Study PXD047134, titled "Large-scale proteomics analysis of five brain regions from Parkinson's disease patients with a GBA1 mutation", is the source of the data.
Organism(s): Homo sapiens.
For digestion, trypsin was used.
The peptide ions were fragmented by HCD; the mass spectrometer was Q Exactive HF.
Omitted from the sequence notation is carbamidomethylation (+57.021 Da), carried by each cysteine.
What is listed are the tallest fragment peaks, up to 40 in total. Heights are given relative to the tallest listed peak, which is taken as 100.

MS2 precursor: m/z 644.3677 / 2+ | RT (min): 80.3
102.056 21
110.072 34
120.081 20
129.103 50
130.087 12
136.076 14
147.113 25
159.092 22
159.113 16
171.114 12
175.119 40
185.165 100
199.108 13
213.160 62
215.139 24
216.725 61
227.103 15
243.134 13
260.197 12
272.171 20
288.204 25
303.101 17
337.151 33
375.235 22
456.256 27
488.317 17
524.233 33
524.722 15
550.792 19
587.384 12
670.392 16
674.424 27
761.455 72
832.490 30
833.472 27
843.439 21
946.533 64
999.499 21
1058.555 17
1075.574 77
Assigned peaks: {"175.119": "y1 +R", "375.235": "y3 +VT", "488.317": "y4 +I", "587.384": "y5 +V", "674.424": "y6 +S", "761.455": "y7 +S", "832.490": "y8 +A", "946.533": "y9 +N", "1075.574": "y10 +E", "213.160": "b2 +VL", "1058.555": "y10-NH3", "185.165": "a2", "215.139": "internal LE-CO", "243.134": "internal LE", "102.056": "E immonium"}
Putative peptide: VLENASSVIVTR
Probability correct: 0.99
Alternative assignments: nothing close
Monoisotopic mass: 1286.7194 Da
Error: +1.1 ppm
Intensity explained: 51%
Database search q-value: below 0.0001
Source protein: Nesprin-1 (SYNE1, Q8NF91)
Protein's organism: Homo sapiens
Order not fixed by the main ion series: V1-L2, V10-T11